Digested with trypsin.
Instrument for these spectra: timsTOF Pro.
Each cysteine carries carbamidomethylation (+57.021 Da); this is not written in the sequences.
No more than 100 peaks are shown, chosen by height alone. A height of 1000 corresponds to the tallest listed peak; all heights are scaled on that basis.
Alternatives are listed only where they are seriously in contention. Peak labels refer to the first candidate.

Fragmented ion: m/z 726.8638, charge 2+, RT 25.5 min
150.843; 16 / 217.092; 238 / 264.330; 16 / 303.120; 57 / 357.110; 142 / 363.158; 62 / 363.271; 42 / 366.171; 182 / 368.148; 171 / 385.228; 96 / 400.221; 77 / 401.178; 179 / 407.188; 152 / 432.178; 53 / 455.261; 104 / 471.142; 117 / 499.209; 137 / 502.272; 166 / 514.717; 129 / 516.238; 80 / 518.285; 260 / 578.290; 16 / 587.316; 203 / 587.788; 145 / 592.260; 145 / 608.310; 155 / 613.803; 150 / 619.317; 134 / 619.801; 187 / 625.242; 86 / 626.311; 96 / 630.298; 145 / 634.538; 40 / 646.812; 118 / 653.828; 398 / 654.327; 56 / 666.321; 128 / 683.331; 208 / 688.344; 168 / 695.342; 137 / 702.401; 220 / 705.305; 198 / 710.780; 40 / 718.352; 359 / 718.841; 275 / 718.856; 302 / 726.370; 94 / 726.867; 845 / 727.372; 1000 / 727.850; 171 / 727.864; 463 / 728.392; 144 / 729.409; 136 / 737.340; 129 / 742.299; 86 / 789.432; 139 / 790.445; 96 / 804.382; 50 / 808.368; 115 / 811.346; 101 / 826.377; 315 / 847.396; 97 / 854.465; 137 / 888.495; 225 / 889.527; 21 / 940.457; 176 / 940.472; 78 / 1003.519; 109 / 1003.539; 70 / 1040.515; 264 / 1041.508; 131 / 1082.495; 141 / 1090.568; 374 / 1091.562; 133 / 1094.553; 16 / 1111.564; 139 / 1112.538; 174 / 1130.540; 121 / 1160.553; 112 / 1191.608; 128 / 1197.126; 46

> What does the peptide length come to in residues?
13 residues long.

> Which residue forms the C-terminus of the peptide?
It is lysine (K).

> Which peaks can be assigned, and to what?
y4 518.29, y6 702.40, y7 789.43, y8 888.50, y9 1003.54, y9^2 502.27, y10 1090.57, y11 1191.61, b3 363.16, b12^2 653.83, y11-H2O^2 587.32, b4-H2O 432.18, b11-H2O^2 587.79, precursor-NH3^2 718.35, precursor^2 726.87, b12^2+i 654.33, precursor-NH3^2+i 718.86, precursor^2+i 727.37, y10+i 1091.56

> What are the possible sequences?
FNTSDVSAIEKNK (firm)
Apparently also in the isolation window: AGAGSATLSMAYAGAR (2+), giving b7 516.24, y6 608.31, y8 826.38, b10 847.40, y10 1040.52